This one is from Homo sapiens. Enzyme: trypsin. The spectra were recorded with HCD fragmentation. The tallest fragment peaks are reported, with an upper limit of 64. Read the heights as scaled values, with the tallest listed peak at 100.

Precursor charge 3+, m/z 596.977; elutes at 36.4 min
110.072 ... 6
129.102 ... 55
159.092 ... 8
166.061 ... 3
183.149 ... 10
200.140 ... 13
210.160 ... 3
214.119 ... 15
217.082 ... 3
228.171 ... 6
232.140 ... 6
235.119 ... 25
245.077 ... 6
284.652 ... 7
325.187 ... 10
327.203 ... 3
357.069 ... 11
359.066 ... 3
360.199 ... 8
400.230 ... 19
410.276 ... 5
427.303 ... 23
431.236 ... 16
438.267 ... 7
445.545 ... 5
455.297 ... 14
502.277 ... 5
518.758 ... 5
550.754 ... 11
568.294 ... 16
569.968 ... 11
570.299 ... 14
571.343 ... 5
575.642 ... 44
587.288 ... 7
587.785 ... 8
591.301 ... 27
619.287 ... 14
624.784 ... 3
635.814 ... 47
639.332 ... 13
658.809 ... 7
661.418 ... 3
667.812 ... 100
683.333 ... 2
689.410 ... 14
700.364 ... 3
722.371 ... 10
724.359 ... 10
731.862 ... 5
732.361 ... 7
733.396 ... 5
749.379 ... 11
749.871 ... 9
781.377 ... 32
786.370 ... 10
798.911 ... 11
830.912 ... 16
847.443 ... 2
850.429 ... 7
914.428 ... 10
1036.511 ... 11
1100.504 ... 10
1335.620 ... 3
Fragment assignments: 232.14 = y2, 360.20 = y3, 431.24 = y4, 568.29 = y5, 284.65 = y5^2, 639.33 = y6, 786.37 = y7, 914.43 = y8, 1100.50 = y9, 550.75 = y9^2, 619.29 = y10^2, 667.81 = y11^2, 724.36 = y12^2, 781.38 = y13^2, 830.91 = y14^2, 228.17 = b2, 455.30 = b4, 689.41 = b6, 502.28 = b8^2, 722.37 = y7-CH4SO, 850.43 = y8-CH4SO, 1036.51 = y9-CH4SO, 518.76 = y9-CH4SO^2, 587.29 = y10-CH4SO^2, 635.81 = y11-CH4SO^2, 749.38 = y13-CH4SO^2, 798.91 = y14-CH4SO^2, 210.16 = b2-H2O, 325.19 = b3-NH3, 438.27 = b4-NH3, 427.30 = a4, 661.42 = a6, 575.64 = prec-CH4SO^3, 591.30 = prec-NH3^3, 214.12 = internal VN, 235.12 = internal PH, 327.20 = internal VNI, 110.07 = immonium H, 159.09 = immonium W, 587.79 = y10-CH4SO^2 M+1
Possible identities: {"KVNIPHWQM(ox)AHAQGR": 0.99}
Monoisotopic mass: 1787.9002 Da
Intensity explained: 75%
Protein: Apoptosis-inducing factor 3 (AIFM3, Q96NN9)
Protein's organism: Homo sapiens
Neutral mass: 1787.909 Da
Stretches of unproven order: G14-R15